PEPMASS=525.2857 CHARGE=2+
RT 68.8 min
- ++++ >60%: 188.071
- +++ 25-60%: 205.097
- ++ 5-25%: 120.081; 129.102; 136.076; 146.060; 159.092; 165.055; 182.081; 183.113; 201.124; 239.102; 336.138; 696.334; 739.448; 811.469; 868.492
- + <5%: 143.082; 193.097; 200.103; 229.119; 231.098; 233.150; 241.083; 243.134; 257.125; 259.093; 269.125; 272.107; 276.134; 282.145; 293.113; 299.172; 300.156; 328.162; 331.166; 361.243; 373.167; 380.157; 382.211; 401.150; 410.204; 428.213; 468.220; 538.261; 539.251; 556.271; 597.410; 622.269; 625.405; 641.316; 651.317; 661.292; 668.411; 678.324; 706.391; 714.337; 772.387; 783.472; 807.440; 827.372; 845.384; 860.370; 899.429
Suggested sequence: LERLLGEGY
Posterior probability: 99%
Competing matches: none
PTMs: none | Theoretical neutral mass: 1048.5553 Da | Share of listed intensity explained: 16% | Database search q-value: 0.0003 | Protein: Platelet-derived growth factor receptor beta (PDGFRB, P09619) | Species: Homo sapiens | Measured neutral mass: 1048.557 Da
Peak annotations:
m/z 136.076: imm Y
m/z 182.081: y1
m/z 239.102: y2
m/z 243.134: b2
m/z 382.211: b3-NH3
m/z 597.410: a5
m/z 625.405: b5
m/z 783.472: a7
m/z 807.440: y7
m/z 811.469: b7
m/z 868.492: b8
Likely also present: EVAQQGTMW, charge 2, m/z 525.24; its peaks: y1 205.097, b2 229.119, b3 300.156, y2 336.138, b4 428.213, b5 556.271, y5 622.269, b8 845.384

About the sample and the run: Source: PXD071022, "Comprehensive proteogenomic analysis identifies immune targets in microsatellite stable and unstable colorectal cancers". The sample material stems from Homo sapiens. Recorded for this sample: material: primary tumor tissue (large intestine); clinical group: colorectal adenocarcinoma; extract: HLA class I peptides (W6/32 immunoprecipitation). Enzyme: none (no digestion step). Spectra were acquired on Orbitrap Ascend.